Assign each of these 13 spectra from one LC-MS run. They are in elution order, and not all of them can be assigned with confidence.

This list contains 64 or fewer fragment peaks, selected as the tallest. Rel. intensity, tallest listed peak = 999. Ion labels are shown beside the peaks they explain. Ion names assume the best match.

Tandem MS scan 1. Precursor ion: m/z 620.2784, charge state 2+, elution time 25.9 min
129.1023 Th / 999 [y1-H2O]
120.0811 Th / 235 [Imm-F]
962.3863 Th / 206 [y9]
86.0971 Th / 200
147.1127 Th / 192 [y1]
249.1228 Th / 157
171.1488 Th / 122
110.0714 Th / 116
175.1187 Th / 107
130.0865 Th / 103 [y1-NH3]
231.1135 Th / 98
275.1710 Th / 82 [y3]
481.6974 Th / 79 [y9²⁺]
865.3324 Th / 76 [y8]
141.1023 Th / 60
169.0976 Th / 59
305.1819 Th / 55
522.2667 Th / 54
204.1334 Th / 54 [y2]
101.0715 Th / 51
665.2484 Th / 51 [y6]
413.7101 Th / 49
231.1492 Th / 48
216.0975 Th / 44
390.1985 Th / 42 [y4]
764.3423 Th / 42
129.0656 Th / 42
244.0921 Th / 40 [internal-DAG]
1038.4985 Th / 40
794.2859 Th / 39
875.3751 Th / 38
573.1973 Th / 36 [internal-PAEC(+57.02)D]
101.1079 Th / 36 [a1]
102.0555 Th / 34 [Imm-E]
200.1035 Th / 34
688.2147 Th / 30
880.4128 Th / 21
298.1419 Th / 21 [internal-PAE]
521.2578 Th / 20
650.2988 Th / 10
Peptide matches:
#1 KFPAEC(+57.02)DDAGK picked at isotope +2, 0.90
PTMs: carbamidomethylation on C6 | Backbone bonds with an ion: 7 of 10 | Observed mass: 1238.542 Da (M+2 peak)

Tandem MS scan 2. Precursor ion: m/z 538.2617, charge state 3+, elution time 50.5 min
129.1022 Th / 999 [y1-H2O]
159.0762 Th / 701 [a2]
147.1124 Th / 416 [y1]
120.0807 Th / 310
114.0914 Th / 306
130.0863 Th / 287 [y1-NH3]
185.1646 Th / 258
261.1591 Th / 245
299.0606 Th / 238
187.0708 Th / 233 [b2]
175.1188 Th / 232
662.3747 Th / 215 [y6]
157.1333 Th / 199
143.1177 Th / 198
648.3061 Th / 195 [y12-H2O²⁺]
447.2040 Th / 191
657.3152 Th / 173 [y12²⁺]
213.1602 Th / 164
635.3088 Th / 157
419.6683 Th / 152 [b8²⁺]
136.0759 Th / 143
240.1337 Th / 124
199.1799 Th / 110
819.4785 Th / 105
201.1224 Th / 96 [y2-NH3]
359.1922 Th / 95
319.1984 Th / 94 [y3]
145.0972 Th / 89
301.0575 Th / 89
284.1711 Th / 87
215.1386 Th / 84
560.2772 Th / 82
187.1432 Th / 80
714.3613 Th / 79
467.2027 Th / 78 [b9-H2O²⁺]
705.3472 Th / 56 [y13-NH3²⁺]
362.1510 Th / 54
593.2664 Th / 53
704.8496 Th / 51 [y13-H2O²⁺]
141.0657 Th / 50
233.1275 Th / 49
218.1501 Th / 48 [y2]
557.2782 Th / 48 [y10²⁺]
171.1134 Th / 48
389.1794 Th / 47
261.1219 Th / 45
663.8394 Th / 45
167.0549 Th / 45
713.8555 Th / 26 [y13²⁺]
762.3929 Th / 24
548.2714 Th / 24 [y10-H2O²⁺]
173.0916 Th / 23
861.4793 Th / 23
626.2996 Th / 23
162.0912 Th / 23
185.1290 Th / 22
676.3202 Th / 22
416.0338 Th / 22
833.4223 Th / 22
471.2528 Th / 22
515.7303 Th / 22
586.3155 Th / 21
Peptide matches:
#1 DALAEGDKITLETAK plus a calcium ion in place of two protons (+37.947 Da), site not determined, 0.90
Observed mass: 1611.763 Da

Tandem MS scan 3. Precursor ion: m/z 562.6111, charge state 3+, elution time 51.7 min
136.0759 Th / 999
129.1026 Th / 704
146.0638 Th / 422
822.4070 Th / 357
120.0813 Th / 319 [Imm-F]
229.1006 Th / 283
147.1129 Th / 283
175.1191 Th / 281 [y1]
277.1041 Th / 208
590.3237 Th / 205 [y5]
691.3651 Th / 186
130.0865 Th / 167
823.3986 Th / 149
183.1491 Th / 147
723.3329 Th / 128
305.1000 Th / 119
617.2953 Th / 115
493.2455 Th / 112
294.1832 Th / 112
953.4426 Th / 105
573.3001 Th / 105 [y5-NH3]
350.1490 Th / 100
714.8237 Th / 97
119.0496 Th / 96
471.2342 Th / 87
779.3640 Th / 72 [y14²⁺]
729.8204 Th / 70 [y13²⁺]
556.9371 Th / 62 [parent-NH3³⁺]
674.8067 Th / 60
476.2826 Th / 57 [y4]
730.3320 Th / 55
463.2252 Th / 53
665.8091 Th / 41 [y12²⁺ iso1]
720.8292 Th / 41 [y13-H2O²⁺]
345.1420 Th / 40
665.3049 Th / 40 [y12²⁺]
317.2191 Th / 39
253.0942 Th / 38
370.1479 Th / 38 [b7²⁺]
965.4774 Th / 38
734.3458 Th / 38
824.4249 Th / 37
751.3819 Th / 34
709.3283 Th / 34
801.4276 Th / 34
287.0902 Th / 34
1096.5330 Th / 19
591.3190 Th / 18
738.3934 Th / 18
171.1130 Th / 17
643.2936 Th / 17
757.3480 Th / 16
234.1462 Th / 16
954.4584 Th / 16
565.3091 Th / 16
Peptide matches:
#1 KVESGAEPFINSTLR plus a calcium ion in place of two protons (+37.947 Da), site not determined, 0.90
Observed mass: 1684.811 Da

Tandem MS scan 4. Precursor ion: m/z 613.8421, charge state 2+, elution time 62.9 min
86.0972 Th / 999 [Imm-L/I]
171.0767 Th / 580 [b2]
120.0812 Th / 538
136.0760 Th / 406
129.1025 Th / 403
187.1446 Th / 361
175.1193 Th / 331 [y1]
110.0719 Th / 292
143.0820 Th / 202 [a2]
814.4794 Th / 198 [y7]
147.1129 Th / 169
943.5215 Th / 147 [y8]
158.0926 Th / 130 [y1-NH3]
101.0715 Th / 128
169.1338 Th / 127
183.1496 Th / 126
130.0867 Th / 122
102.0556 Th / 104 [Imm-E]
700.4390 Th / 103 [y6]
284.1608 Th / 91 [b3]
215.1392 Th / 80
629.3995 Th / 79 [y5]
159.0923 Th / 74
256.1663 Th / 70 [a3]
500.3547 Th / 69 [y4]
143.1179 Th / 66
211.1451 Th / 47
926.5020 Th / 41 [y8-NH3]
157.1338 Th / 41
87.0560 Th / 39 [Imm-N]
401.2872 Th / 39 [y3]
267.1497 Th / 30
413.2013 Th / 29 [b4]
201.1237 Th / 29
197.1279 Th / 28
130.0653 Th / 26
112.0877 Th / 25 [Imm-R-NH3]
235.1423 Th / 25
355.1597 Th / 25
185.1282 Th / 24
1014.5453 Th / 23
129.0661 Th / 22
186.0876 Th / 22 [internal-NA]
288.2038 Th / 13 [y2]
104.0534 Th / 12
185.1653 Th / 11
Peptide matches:
#1 (+26.02)-SGLENAEVLIR, 0.80
Observed mass: 1225.670 Da

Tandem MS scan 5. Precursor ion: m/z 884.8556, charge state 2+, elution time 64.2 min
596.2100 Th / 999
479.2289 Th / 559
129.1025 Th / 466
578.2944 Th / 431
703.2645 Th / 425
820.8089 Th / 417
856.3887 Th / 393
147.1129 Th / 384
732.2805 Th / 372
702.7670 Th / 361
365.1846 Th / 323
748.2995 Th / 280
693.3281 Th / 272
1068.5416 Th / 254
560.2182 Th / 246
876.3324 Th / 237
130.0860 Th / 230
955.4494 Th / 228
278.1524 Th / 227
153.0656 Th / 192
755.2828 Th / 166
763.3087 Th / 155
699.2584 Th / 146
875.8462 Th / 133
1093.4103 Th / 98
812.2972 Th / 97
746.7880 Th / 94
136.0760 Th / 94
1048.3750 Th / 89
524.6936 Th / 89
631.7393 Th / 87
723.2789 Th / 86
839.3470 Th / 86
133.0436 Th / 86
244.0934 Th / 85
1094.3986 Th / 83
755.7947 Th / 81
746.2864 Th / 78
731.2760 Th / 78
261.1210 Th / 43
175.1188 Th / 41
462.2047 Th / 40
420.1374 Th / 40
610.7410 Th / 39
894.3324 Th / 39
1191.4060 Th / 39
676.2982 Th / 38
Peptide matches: unknown
Observed mass: 1767.697 Da

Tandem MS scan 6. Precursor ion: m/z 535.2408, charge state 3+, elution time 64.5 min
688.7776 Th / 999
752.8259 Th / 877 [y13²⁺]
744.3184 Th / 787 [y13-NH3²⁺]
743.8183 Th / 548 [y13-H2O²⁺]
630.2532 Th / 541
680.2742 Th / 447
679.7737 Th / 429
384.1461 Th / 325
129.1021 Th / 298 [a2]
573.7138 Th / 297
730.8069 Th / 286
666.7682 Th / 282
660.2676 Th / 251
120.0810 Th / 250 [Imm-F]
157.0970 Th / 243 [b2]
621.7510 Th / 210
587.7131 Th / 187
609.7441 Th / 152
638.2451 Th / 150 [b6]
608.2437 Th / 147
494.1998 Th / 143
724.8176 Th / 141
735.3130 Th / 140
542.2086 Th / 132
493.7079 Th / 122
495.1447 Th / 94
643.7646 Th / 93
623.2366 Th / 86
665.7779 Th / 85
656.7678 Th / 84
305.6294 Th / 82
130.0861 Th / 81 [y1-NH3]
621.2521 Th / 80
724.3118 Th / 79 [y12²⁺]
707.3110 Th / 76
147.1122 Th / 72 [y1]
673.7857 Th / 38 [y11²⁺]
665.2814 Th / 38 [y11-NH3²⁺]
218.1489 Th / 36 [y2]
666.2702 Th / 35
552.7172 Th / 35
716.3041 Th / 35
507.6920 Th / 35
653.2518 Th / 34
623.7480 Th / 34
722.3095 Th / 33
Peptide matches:
#1 VGTNVEEAFQC(+57.02)IAK + a calcium ion in place of two protons (+37.947 Da) (site open), 0.40
Observed mass: 1602.701 Da

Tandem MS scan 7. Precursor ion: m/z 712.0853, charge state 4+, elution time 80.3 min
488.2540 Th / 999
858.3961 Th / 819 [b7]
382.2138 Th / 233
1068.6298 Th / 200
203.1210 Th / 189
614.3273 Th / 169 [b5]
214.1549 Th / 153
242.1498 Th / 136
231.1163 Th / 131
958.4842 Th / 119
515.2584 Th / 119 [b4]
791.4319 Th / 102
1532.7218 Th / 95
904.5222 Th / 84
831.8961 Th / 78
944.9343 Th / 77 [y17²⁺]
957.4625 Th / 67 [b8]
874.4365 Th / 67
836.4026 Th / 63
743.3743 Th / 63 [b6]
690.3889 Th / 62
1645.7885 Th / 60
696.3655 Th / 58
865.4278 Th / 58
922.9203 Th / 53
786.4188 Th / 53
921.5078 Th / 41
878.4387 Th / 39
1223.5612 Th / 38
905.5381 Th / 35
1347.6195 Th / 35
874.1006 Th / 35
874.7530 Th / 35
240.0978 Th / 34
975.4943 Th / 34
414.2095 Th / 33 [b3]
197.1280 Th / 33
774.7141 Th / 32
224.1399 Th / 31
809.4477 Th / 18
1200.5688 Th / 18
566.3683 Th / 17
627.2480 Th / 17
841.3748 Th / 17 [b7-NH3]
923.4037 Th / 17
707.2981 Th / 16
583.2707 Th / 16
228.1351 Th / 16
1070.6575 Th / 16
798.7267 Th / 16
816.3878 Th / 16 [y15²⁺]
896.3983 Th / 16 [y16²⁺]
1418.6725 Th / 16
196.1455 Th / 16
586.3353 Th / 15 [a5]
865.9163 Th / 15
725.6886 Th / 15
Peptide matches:
#1 RQETVEDVPC(+57.02)GNTVAMVGLDQFITK with a calcium ion in place of two protons (+37.947 Da) (unlocalised), 0.40
Observed mass: 2844.312 Da

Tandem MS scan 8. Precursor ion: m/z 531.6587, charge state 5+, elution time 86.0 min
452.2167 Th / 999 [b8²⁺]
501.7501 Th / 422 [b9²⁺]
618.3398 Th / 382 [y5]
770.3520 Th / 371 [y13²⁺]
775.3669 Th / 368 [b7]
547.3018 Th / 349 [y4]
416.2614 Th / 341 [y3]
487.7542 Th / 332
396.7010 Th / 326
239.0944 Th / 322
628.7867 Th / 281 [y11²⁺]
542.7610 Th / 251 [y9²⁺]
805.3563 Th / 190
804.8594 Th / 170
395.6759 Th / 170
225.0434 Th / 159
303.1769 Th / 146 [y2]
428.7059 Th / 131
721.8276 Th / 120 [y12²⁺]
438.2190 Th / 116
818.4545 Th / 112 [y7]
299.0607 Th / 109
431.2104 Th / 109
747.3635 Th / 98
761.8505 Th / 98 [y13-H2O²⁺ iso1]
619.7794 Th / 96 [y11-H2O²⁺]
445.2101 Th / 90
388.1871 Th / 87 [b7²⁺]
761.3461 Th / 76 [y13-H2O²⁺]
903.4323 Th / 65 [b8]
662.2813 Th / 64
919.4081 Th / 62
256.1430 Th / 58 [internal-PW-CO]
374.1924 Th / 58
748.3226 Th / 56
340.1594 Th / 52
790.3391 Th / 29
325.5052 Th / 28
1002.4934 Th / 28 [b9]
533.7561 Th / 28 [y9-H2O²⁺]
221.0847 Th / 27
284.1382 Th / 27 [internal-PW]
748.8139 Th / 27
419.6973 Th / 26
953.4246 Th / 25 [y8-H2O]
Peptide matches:
#1 LGLC(+57.02)HGHQVIPWGDLDSLAMLQR with a calcium ion in place of two protons (+37.947 Da) (unlocalised), 0.90
Protein: Vacuolar protein sorting-associated protein 29 (VPS29, Q9STT2) | Observed mass: 2653.257 Da

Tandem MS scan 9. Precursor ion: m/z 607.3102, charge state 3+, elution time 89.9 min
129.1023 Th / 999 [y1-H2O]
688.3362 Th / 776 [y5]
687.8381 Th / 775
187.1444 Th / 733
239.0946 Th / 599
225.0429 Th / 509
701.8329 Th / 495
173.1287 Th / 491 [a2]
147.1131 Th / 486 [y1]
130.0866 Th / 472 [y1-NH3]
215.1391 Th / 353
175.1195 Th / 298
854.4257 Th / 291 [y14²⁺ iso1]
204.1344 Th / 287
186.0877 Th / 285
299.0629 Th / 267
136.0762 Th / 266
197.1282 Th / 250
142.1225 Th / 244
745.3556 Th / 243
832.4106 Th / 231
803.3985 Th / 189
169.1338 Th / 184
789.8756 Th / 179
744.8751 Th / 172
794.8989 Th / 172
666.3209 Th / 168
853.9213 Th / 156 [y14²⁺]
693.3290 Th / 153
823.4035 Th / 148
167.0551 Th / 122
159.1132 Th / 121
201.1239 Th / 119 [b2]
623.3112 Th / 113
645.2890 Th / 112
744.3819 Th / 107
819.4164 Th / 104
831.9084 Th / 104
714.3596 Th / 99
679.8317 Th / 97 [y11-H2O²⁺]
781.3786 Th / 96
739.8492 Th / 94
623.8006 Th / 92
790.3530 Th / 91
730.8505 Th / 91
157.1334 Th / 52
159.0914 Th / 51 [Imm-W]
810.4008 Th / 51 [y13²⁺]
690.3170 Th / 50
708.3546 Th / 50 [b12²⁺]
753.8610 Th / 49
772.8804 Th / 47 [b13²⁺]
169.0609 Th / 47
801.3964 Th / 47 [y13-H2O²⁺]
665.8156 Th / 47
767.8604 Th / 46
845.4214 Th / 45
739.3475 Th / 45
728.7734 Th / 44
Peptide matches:
#1 LSRSC(+57.02)RVTATWPEEK, 0.35
#2 LTVNFVLPYTSELTGK with a potassium ion in place of a proton (+37.956 Da); the site is not settled, 0.25
Observed mass: 1818.909 Da

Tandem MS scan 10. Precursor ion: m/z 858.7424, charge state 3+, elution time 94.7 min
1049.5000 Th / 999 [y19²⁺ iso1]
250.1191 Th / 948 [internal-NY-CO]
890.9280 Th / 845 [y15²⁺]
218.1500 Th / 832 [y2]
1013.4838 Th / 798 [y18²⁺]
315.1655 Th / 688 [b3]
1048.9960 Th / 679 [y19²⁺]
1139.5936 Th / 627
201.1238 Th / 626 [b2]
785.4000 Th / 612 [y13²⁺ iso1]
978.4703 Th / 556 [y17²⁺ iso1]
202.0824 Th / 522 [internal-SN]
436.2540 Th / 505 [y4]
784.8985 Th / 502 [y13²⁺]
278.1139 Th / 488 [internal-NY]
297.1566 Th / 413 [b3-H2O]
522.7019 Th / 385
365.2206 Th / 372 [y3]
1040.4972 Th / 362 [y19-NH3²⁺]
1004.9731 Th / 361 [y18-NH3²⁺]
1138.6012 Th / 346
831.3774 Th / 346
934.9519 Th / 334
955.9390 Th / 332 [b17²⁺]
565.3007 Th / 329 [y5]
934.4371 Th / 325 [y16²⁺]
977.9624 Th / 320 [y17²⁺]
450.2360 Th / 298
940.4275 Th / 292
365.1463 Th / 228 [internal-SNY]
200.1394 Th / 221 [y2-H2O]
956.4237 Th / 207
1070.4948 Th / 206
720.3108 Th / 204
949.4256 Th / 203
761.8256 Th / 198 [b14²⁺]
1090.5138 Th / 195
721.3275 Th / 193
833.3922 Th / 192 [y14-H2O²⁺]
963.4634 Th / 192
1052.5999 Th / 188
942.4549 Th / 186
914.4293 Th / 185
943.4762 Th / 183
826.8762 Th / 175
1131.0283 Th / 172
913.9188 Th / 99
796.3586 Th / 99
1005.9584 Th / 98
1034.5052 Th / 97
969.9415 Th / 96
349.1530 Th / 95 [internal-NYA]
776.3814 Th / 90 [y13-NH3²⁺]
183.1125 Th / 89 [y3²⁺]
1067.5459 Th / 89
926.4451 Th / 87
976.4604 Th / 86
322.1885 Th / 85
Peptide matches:
#1 LSNYAASSPDVLHEFLQVEAFAK with a calcium ion in place of two protons (+37.947 Da) (unlocalised), 0.90
Observed mass: 2573.205 Da

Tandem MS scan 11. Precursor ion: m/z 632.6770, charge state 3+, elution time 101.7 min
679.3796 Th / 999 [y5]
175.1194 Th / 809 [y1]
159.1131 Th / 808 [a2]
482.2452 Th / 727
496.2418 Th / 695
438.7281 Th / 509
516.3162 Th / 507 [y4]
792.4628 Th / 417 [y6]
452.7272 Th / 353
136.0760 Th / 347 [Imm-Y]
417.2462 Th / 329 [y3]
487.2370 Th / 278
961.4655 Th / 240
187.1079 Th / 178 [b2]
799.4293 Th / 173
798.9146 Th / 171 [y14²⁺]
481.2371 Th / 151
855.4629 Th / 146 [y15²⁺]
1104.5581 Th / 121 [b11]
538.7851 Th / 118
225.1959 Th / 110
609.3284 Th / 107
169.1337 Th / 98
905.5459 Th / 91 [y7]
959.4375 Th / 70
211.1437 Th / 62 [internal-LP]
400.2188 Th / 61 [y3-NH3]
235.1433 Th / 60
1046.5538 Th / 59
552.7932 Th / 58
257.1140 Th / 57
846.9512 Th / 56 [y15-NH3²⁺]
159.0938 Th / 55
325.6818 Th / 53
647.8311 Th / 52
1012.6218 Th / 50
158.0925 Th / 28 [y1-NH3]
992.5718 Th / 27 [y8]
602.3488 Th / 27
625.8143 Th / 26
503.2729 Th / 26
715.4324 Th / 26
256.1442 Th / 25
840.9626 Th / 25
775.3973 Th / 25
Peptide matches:
#1 SVLGGLLPESLLYVLER and a calcium ion in place of two protons (+37.947 Da), position not fixed by the fragments, 0.90
Observed mass: 1895.009 Da

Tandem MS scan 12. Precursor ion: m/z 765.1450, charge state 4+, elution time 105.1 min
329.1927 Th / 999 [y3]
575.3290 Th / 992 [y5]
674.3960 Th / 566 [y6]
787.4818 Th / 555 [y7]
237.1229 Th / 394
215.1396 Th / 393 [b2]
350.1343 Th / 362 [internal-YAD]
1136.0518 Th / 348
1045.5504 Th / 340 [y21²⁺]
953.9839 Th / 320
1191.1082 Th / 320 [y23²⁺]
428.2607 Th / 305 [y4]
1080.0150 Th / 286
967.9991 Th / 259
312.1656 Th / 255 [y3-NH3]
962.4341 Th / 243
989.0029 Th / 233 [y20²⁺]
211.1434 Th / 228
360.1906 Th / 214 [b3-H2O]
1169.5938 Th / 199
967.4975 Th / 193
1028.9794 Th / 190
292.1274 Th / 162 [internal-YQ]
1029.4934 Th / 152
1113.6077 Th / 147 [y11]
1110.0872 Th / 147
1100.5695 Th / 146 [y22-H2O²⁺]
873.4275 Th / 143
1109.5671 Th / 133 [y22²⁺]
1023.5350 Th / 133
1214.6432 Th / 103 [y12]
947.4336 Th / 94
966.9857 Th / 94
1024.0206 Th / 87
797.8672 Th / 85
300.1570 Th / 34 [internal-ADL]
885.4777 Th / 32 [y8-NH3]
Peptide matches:
#1 ITYADLYQLAGVVAVEVTGGPDIVFVPGR with a calcium ion in place of two protons (+37.947 Da) (unlocalised), 0.40
Observed mass: 3056.551 Da

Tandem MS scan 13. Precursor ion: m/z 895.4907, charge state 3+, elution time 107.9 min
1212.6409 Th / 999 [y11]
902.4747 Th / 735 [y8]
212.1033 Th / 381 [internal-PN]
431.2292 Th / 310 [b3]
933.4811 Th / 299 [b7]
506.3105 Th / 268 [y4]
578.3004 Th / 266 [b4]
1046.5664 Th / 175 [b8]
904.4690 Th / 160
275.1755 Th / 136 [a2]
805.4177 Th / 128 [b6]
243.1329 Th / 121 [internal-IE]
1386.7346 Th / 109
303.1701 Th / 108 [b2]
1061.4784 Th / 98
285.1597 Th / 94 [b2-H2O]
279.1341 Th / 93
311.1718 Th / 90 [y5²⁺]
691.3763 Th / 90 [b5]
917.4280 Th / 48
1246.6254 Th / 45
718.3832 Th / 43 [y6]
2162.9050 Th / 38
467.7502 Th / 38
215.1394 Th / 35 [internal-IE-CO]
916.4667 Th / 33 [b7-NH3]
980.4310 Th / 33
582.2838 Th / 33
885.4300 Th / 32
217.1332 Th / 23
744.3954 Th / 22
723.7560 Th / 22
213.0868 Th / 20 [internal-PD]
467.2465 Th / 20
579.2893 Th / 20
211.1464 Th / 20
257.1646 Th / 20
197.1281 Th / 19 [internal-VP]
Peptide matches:
#1 (+42.01)-IFQFLNQIIEALPNVPSPDLAFR, 0.85
PTMs: acetylation on the N-terminus | Backbone bonds with an ion: 12 of 22 | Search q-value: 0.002 | Observed mass: 2683.450 Da

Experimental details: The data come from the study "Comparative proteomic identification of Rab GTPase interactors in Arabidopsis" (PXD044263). Material from Arabidopsis thaliana was analysed. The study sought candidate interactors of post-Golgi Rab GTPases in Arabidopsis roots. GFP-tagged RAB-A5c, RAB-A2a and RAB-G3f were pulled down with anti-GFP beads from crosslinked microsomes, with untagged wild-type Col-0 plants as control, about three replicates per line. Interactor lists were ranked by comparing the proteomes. Conditions of this sample: strain: Col-0; material: roots; treatment: naphthyl acetic acid; dose: 5 µM; time: 3 days after treatment (17 days growth); medium: 0.3x Murashige and Skoog, 1% sucrose, liquid; extract: anti-GFP co-immunoprecipitation of crosslinked microsomes. Proteins were cut into peptides with trypsin. Acquisition was done on Q Exactive.